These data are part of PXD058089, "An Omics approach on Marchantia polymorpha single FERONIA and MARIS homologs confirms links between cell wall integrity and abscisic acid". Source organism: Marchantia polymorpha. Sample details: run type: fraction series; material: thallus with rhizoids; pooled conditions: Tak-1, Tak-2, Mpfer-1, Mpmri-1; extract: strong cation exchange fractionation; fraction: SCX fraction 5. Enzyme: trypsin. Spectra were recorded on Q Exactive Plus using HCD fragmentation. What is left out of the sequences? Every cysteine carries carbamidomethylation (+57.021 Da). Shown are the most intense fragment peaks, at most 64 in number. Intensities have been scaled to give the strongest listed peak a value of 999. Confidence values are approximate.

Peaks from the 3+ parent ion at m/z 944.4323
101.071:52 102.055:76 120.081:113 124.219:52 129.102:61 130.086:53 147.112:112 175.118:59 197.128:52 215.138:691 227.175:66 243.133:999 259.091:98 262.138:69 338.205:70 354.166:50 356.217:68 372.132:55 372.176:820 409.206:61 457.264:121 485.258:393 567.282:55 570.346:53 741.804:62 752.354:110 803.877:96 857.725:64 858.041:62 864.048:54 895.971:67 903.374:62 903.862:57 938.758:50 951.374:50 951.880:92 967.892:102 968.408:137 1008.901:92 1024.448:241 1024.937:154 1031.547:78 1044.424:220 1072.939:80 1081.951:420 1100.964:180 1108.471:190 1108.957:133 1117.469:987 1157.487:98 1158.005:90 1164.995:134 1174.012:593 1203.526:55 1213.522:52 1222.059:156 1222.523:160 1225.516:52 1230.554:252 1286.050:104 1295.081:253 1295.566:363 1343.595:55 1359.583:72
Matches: {"LEELLADLENLSVEEQSEGQSAFDK with a calcium ion in place of two protons (+37.947 Da); the site is not settled": "90%"}
Measured neutral mass: 2830.275 Da
Explained peaks:
ion	m/z
y(1)+	147.112
y(2)+	262.138
y(3)+	409.206
y(7)+	752.354
y(16)++	903.374
y(17)++	967.892
y(19)++	1081.951
y(20)++	1117.469
y(21)++	1174.012
y(22)++	1230.554
y(23)++	1295.081
y(24)++	1359.583
b(2)+	243.133
b(3)+	372.176
b(4)+	485.258
y(1)-H2O+	129.102
y(1)-NH3+	130.086
y(19)-H2O++	1072.939
y(20)-H2O++	1108.471
y(20)-NH3++	1108.957
b(3)-H2O+	354.166
a(2)+	215.138
a(4)+	457.264
p-NH3+++	938.758
LL internal	227.175
EE internal	259.091
ELL-H2O internal	338.205
ELL internal	356.217
imm(Q)	101.071
imm(E)	102.055
imm(F)	120.081